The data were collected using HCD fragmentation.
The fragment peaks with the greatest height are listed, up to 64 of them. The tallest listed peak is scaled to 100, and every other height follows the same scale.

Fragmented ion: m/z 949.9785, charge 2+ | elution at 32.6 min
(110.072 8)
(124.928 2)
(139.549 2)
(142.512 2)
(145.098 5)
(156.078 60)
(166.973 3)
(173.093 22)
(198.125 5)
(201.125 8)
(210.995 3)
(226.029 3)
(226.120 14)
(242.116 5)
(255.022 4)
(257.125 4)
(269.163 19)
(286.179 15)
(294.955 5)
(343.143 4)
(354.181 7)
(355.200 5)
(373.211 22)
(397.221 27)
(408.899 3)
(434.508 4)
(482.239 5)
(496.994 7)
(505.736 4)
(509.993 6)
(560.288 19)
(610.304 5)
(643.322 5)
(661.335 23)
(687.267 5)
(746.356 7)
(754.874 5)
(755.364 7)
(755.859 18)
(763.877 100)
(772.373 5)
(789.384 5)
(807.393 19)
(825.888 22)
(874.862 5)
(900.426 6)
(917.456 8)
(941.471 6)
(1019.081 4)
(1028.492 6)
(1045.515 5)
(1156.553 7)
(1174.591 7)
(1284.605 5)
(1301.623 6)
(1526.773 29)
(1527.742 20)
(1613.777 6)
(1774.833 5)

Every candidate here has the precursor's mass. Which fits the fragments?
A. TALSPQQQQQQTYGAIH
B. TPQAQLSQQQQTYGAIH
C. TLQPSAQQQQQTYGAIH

A, peptide TALSPQQQQQQTYGAIH.

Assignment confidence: 0.99
Explained peaks: 156.078 -> y1; 269.163 -> y2; 397.221 -> y4; 560.288 -> y5; 661.335 -> y6; 917.456 -> y8; 1045.515 -> y9; 1301.623 -> y11; 763.877 -> y13^2; 1613.777 -> y14; 807.393 -> y14^2; 173.093 -> b2; 286.179 -> b3; 373.211 -> b4; 643.322 -> y6-H2O; 772.373 -> y7-NH3; 900.426 -> y8-NH3; 1028.492 -> y9-NH3; 1156.553 -> y10-NH3; 1284.605 -> y11-NH3; 754.874 -> y13-H2O^2; 755.364 -> y13-NH3^2; 355.200 -> b4-H2O; 145.098 -> a2; 941.471 -> prec-NH3^2; 198.125 -> internal PQ-CO; 201.125 -> internal LS; 226.120 -> internal PQ; 257.125 -> internal QQ; 354.181 -> internal PQQ; 482.239 -> internal PQQQ; 110.072 -> immonium H